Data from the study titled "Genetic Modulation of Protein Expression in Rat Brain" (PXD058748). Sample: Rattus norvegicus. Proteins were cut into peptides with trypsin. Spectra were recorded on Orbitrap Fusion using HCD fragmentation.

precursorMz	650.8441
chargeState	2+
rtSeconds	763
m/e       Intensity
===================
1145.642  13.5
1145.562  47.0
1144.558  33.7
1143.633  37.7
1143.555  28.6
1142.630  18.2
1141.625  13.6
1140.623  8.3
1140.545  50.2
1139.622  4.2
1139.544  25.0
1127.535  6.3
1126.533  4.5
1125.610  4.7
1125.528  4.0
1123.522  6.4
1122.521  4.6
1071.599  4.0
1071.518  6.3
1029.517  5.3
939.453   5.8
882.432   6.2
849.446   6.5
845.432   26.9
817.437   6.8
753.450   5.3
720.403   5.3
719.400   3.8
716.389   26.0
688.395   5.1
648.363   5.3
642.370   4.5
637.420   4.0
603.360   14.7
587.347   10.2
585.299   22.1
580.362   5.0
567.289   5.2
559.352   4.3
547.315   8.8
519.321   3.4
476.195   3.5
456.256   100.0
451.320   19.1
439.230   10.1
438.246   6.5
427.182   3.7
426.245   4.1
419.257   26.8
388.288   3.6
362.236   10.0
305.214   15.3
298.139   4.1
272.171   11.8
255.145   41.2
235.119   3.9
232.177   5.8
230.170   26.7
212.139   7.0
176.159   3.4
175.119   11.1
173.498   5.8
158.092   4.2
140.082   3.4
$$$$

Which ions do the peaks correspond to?
y1 175.119, y2 272.171, y4 456.256, y5 585.299, y8 882.432, y9 939.453, b1 362.236, b2 419.257, b4 587.347, b5 716.389, b6 845.432, b8 1029.517, y1-NH3 158.092, y2-NH3 255.145, y4-H2O 438.246, y4-NH3 439.230, y5-H2O 567.289, a4 559.352, a5 688.395, a6 817.437, int PAE 298.139, int PAEE 427.182, intact tag 305.214

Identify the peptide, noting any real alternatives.
(tmtpro)-GGPAEEPSPR
ID confidence: near certain, 99%